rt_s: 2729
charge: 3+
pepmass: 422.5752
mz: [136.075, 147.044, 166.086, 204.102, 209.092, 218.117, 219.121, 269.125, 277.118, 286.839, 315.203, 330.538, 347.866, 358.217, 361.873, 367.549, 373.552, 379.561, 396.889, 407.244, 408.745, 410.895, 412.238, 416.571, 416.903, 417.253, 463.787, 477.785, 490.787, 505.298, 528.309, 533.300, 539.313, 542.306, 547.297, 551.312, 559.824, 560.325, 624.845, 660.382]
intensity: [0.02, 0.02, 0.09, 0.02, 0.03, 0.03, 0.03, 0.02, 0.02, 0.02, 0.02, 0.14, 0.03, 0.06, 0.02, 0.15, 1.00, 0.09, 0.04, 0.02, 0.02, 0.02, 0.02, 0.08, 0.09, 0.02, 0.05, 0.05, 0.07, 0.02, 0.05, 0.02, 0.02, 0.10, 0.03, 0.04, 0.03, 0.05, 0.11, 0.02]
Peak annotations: y1 (166.086), y6(2+) (417.253), y7(2+) (490.787), y8(3+) (379.561), y2-H2O (277.118), y4-NH3 (547.297), y6-NH3(2+) (408.745), y8-H2O(2+) (559.824), y8-NH3(2+) (560.325), b2-NH3 (269.125), b7-NH3(2+) (477.785), b8-NH3(2+) (542.306), p-H2O(3+) (416.571), p-NH3(3+) (416.903)
Best match: ERFLRRLEF
Reliability: 0.90
Theoretical neutral mass: 1264.7040 Da | Bond coverage: 4 of 8 | Protein's organism: Homo sapiens | Stretches of unproven order: L4-E8

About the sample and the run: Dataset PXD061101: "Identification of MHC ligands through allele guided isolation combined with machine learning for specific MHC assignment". The sample under study is from Homo sapiens. Sample details: strain: LP-1; material: cell line MHC class I immunopeptides; extract: 35% acetonitrile C18 elution. A protease was not used on the sample before the peptides were measured. Fragmentation by HCD; spectra measured on Q Exactive.